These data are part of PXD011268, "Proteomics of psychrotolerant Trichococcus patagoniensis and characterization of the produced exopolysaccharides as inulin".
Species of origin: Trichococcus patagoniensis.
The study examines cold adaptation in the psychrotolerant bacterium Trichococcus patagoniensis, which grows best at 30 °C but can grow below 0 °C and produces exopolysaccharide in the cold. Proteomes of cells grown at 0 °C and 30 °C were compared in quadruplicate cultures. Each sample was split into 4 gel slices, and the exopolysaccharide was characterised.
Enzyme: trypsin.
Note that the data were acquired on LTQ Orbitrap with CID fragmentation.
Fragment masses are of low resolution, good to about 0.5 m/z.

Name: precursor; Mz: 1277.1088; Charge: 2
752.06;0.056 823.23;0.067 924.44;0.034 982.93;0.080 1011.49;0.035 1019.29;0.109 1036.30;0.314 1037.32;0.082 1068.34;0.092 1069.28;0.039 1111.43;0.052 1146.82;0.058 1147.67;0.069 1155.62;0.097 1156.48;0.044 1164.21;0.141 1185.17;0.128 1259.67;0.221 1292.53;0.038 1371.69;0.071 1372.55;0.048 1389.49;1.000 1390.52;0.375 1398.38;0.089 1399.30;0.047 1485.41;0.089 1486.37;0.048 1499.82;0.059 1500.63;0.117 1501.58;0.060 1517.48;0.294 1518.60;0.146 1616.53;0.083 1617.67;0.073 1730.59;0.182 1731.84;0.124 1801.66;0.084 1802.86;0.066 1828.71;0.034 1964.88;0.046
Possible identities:
1) AIFGAEYANVQPHSGSQANMAAYR 99%
Mods: none; Calculated mass: 2552.1867 Da; Precursor error: +6.4 ppm; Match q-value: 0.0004; Protein's organism: Trichococcus patagoniensis; Measured neutral mass: 2552.203 Da
Peak labels: 752.06 [b7]; 823.23 [b8]; 924.44 [y8]; 982.93 [y18++]; 1019.29 [b10-NH3]; 1036.30 [b10]; 1037.32 [b10 isotope]; 1068.34 [y10]; 1069.28 [y10 isotope]; 1111.43 [y21++]; 1164.21 [b11]; 1185.17 [y22++]; 1292.53 [y12]; 1389.49 [y13]; 1390.52 [y13 isotope]; 1398.38 [b13]; 1399.30 [b13 isotope]; 1485.41 [b14]; 1486.37 [b14 isotope]; 1517.48 [y14]; 1518.60 [y14 isotope]; 1616.53 [y15]; 1617.67 [y15 isotope]; 1730.59 [y16]; 1801.66 [y17]; 1802.86 [y17 isotope]; 1828.71 [b18]; 1964.88 [y18]